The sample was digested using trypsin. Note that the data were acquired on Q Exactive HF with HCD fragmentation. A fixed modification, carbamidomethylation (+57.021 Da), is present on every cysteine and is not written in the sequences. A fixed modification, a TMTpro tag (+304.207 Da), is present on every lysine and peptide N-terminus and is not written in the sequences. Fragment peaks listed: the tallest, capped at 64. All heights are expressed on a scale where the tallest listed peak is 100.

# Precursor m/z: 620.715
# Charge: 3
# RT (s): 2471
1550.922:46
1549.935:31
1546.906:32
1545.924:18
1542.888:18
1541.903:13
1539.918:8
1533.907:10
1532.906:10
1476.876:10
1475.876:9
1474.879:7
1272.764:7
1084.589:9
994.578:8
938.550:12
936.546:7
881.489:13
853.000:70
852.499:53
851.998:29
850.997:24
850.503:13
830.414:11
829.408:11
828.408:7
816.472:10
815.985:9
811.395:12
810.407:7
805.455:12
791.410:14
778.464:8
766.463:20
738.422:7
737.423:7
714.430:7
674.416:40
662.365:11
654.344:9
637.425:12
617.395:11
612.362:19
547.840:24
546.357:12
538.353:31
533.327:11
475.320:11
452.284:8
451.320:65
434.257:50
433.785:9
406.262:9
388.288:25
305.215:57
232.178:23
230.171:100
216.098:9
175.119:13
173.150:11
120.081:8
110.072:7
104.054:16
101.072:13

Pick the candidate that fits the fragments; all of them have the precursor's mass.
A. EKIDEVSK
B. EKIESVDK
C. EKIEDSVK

Candidate A.

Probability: 99%
What each peak is: y1 at 451.320, cleaved tag at 305.215, b1 at 434.257, y2 at 538.353, b4++ at 547.840, y4 at 766.463, b5++ at 612.362, y5 at 881.489, y3 at 637.425, a1 at 406.262, b2++ at 433.785, y6 at 994.578